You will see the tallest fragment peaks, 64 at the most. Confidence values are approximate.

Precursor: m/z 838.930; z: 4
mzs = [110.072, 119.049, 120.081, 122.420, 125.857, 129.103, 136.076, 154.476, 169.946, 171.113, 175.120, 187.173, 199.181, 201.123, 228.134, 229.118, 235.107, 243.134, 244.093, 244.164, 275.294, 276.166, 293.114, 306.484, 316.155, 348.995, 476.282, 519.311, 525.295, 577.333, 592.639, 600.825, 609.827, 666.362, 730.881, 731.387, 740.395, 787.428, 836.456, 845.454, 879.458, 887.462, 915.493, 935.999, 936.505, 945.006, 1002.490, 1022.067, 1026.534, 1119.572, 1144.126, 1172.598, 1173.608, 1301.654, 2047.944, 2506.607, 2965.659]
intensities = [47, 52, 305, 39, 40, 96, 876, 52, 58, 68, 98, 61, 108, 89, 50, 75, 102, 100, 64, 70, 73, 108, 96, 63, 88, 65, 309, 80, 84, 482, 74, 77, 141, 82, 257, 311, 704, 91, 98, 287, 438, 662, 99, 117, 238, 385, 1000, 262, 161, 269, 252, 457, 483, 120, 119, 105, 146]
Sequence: AKRTLSSSTQASIEIDSLYEGIDFYTSITR (confidence 99%)
Calculated monoisotopic mass: 3351.6834 Da; Share of listed intensity explained: 78%; Bond coverage: 16 of 29; Source protein: Heat shock cognate 71 kDa protein (HSPA8, P11142); Protein positions: 270-299; Species: Homo sapiens; Residues the ladder does not order: A1-S12, D16-S17, S27-I28
Assignments: {"y8": 1002.490, "imm. Y": 136.076, "y6": 740.395, "y7": 887.462, "y10 13C": 1173.608, "y5": 577.333, "y10": 1172.598, "b17-H2O^2": 879.458, "b18^2": 945.006, "b14^2 13C": 731.387, "y4": 476.282, "imm. F": 120.081, "b21^2": 1119.572, "b14^2": 730.881, "b18-NH3^2": 936.505, "b19^2": 1026.534, "b12^2": 609.827, "y11": 1301.654, "b18-H2O^2": 935.999, "y2": 276.166, "int(IE)": 243.134, "b9-NH3": 915.493, "y1": 175.120, "int(YE)": 293.114, "b15^2": 787.428, "int(LS)": 201.123, "b15^3": 525.295, "b13^2": 666.362, "b12-H2O^2": 600.825, "int(ID)": 229.118, "b17^3": 592.639, "int(GI)": 171.113}

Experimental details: This sample is of Homo sapiens origin. The digesting enzyme was trypsin. Fragmentation was carried out by HCD.